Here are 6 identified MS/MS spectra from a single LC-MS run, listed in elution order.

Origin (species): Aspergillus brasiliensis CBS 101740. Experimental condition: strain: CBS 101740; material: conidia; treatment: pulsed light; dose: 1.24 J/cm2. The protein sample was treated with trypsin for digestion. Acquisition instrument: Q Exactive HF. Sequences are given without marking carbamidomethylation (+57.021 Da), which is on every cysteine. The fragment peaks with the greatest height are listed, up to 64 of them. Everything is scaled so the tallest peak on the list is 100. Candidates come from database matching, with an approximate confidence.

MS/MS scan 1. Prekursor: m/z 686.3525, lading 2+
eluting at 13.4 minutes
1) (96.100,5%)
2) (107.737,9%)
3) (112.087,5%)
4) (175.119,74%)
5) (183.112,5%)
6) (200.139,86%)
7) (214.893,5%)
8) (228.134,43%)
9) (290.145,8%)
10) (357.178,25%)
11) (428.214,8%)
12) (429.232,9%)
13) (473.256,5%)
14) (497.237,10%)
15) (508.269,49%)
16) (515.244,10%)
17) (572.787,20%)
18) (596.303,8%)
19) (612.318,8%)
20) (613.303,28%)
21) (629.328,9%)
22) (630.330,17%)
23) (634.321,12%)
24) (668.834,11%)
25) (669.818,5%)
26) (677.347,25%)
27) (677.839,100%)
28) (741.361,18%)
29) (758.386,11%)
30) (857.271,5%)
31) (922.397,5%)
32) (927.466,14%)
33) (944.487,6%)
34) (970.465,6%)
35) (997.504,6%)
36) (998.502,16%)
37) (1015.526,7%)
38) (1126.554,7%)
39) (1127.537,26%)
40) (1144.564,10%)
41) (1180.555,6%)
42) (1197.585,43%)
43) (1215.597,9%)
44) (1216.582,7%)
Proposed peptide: NIEASVQPSRDR
Conf.: confident, 99%
Matched intensity: 88%
Backbone bonds with an ion: 9 of 11
Explained peaks: {"precursor-NH3^2": 677.839, "a2": 200.139, "y1": 175.119, "y9^2": 508.269, "b11": 1197.585, "b2": 228.134, "y5-NH3": 613.303, "y10-NH3": 1127.537, "b3": 357.178, "precursor-H2O^2": 677.347, "y10^2": 572.787, "y6-NH3": 741.361, "y5": 630.330, "y9-NH3": 998.502, "y8-NH3": 927.466, "y6": 758.386, "y10": 1144.564, "b5-H2O": 497.237, "b5": 515.244, "y11^2": 629.328, "y7^2": 429.232, "b4": 428.214, "y2": 290.145, "y5-H2O": 612.318, "b6-H2O": 596.303, "y10-H2O": 1126.554, "y9": 1015.526, "y8": 944.487, "b11-NH3": 1180.555, "imm(R-NH3)": 112.087}

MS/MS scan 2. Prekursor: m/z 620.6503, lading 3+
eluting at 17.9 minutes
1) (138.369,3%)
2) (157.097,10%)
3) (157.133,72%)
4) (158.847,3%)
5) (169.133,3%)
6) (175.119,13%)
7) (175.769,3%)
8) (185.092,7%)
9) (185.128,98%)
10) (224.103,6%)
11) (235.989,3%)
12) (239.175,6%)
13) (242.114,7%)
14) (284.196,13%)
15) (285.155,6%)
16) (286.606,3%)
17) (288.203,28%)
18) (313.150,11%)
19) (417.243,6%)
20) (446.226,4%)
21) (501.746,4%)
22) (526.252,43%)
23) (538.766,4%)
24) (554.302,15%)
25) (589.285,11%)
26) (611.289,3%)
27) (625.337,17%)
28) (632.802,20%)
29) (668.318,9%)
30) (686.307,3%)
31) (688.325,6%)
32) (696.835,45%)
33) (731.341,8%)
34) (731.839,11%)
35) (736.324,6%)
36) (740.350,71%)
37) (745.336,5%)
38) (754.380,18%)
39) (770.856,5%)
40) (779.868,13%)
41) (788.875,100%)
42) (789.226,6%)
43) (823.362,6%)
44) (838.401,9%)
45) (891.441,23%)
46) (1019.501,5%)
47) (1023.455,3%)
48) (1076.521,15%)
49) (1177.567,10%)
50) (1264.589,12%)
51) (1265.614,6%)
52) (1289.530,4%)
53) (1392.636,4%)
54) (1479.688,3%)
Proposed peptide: AIVPSGASTGQHEAHELR
Conf.: confident, 99%
Matched intensity: 90%
Backbone bonds with an ion: 16 of 17
Explained peaks: {"y15^2": 788.875, "b2": 185.128, "a2": 157.133, "y14^2": 740.350, "y13^2": 696.835, "y15^3": 526.252, "y2": 288.203, "y7": 891.441, "y11^2": 632.802, "y6": 754.380, "y5": 625.337, "y4": 554.302, "y9": 1076.521, "y1": 175.119, "b3": 284.196, "y15-H2O^2": 779.868, "y11": 1264.589, "y14-NH3^2": 731.839, "y10^2": 589.285, "int PSGA": 313.150, "int PS-CO": 157.097, "y10": 1177.567, "y12^2": 668.318, "y16^2": 838.401, "y14-H2O^2": 731.341, "int PS": 185.092, "int PSG": 242.114, "y13-NH3^2": 688.325, "int PSG-H2O": 224.103, "y3": 417.243, "y8": 1019.501, "y7^2": 446.226, "y8-NH3^2": 501.746, "y9^2": 538.766, "y14": 1479.688}

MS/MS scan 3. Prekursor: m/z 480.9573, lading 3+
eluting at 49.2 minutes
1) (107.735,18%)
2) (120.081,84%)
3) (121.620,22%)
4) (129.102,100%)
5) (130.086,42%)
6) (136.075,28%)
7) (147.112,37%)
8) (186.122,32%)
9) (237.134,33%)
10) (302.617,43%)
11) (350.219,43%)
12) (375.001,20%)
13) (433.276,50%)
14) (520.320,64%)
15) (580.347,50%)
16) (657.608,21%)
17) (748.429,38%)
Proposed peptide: VHIVAIDIFTGKK
Conf.: confident, 99%
Matched intensity: 79%
Backbone bonds with an ion: 7 of 12
Explained peaks: {"y1-H2O": 129.102, "imm(F)": 120.081, "b5": 520.320, "y5": 580.347, "y4": 433.276, "b3": 350.219, "y1-NH3": 130.086, "b7": 748.429, "y1": 147.112, "b2": 237.134, "int GK": 186.122}

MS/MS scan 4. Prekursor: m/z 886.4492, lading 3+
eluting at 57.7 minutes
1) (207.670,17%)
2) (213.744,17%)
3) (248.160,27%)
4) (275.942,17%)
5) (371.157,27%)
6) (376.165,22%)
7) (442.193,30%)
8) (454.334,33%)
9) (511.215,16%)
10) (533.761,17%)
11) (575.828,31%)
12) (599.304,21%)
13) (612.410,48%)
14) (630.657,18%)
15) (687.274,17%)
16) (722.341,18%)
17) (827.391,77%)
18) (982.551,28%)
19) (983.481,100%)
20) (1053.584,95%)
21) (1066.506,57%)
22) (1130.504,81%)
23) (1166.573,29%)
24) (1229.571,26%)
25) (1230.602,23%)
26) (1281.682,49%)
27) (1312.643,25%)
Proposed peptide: KVIISAPSADAPMFVM(ox)GVNNTSYTK
Conf.: confident, 99%
Matched intensity: 80%
Backbone bonds with an ion: 12 of 24
Explained peaks: {"y9": 983.481, "b11": 1053.584, "y10": 1130.504, "y7": 827.391, "y10-CH4SO": 1066.506, "b13": 1281.682, "b6": 612.410, "b4": 454.334, "b12^2": 575.828, "int PSADA": 442.193, "b10": 982.551, "int PSAD": 371.157, "y2": 248.160, "y11": 1229.571, "y12-CH4SO": 1312.643, "int PMF": 376.165, "y5": 599.304}

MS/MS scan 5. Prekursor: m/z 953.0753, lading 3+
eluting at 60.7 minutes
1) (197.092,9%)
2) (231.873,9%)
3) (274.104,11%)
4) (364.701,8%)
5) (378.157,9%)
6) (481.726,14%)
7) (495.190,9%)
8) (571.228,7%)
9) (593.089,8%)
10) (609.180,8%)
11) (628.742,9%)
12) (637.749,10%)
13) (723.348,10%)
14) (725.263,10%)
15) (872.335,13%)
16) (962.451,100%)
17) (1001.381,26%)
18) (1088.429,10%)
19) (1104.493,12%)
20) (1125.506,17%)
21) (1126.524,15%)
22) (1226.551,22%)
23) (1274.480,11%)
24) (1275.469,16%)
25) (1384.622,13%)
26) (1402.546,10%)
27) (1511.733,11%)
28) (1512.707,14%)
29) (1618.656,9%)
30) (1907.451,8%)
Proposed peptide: (ac)-ADEHETFESADAGASATYPMQCSALR
Conf.: fairly confident, 90%
Matched intensity: 70%
Backbone bonds with an ion: 12 of 25
Explained peaks: {"y8": 962.451, "b8": 1001.381, "y10": 1226.551, "y9": 1125.506, "y8^2": 481.726, "y14": 1512.707, "b7": 872.335, "y12": 1384.622, "b11": 1274.480, "int SAD": 274.104, "b11^2": 637.749, "b9": 1088.429, "b13": 1402.546, "b6": 725.263, "b11-H2O^2": 628.742, "b4": 495.190, "b10-H2O^2": 571.228}

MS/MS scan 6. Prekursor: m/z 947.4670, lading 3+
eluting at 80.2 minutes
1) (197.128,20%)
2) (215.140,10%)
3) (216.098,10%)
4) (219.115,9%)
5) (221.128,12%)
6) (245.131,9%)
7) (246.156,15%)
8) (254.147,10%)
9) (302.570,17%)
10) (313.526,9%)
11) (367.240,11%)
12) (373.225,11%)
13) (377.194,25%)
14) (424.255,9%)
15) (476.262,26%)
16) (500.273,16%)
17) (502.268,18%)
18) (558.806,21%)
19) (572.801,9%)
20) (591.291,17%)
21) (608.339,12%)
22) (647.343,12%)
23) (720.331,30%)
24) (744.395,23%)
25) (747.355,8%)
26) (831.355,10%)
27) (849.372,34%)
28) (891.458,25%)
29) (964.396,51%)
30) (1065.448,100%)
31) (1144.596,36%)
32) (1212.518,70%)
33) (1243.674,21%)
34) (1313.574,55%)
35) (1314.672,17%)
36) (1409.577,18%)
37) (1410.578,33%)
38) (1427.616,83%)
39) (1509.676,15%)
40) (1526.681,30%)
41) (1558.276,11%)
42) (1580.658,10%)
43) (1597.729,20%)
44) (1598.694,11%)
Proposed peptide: LMKEEIFGPVVAVNTFTDEEDVMAR
Conf.: confident, 99%
Matched intensity: 82%
Backbone bonds with an ion: 19 of 24
Explained peaks: {"y9": 1065.448, "y12": 1427.616, "y10": 1212.518, "y11": 1313.574, "y8": 964.396, "b10": 1144.596, "y7": 849.372, "y12-NH3": 1410.578, "y6": 720.331, "y13": 1526.681, "y4": 476.262, "y3": 377.194, "b7": 891.458, "b6": 744.395, "b11": 1243.674, "y14": 1597.729, "int PV": 197.128, "y12-H2O": 1409.577, "b4": 502.268, "y5": 591.291, "int KEEI": 500.273, "y2": 246.156, "b3": 373.225, "int GPV": 254.147, "int NT": 216.098, "y14-NH3": 1580.658, "y7-H2O": 831.355, "b10^2": 572.801, "b2": 245.131}